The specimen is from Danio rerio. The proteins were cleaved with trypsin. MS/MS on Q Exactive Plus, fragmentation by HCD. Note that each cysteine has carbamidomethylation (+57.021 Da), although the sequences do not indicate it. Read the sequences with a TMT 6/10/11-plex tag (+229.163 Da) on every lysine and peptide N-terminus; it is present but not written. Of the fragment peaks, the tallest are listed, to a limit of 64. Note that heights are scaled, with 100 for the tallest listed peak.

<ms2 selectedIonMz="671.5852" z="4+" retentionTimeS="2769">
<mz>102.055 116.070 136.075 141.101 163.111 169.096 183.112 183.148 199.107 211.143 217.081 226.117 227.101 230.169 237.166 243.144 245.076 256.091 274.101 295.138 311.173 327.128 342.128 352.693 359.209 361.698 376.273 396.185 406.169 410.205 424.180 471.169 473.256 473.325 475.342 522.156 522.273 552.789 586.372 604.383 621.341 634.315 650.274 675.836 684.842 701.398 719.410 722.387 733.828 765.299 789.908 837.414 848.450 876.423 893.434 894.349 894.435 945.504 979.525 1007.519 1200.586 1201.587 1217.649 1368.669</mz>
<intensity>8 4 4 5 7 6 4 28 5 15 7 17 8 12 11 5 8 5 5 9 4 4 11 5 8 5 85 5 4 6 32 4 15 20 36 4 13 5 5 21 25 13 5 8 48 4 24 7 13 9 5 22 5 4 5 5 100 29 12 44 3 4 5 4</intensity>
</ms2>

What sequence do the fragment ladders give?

Precursor at m/z 671.5852 and 4+, hence neutral mass 2682.312 Da.

y series, reading in from the C-terminus, initial value water plus a proton (19.018):
y1 376.273: +357.255 = K(+229.16)
y2 475.342: +99.069 = V
y3 604.383: +129.041 = E
y4 719.410: +115.027 = D
y5 848.450: +129.040 = E
y6 945.504: +97.054 = P
MH+ exceeds the last y ion by 1737.81, corresponding to an unread stretch

b series read N-terminus first; origin at a proton (1.007):
b1 359.209: +358.202 = E with the terminal +229.16
b2 522.273: +163.064 = Y
b3 621.341: +99.068 = V
b4 722.387: +101.046 = T
b5 837.414: +115.027 = D
b6 894.435: +57.021 = G
b7 1007.519: +113.084 = L/I
b9 1217.649: +210.130 = a gap, perhaps L/I + P

b 1217.649 plus y 945.504 differs from the neutral mass plus two protons by 521.17 = an unread stretch

Partial sequence: EYVTDGL(210.130 Da)(521.17 Da)PEDEVK. Each L may be isoleucine.

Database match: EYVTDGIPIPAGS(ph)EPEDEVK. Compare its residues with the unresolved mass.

210.130 = PI (calculated 210.137)
521.17 = PAGS(ph)E (calculated 521.152)
Total: 2682.308 Da calculated, 2682.312 Da from the precursor.

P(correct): 99%
Interpreted peaks: 102.055 E immonium, 136.075 Y immonium, 141.101 int PA-CO, 169.096 int PA, 183.148 int IP-CO, 199.107 int EP-CO, 211.143 int IP, 217.081 int TD, 226.117 int PAG, 227.101 int EP, 230.169 cleaved tag, 245.076 int ED, 256.091 int TDG-H2O, 274.101 int TDG, 342.128 int PED, 359.209 b1, 376.273 y1, 471.169 int EPED, 473.256 y6 2+, 475.342 y2, 522.156 int PAGS(ph)E, 522.273 b2, 586.372 y3-H2O, 604.383 y3, 621.341 b3, 684.842 y11-H3PO4 2+, 701.398 y4-H2O, 719.410 y4, 722.387 b4, 733.828 y11 2+, 789.908 y13-H3PO4 2+, 837.414 b5, 848.450 y5, 876.423 b6-H2O, 894.435 b6, 945.504 y6, 979.525 a7, 1007.519 b7, 1200.586 y9-H3PO4, 1201.587 y9-H3PO4 isotope, 1217.649 b9, 1368.669 y11-H3PO4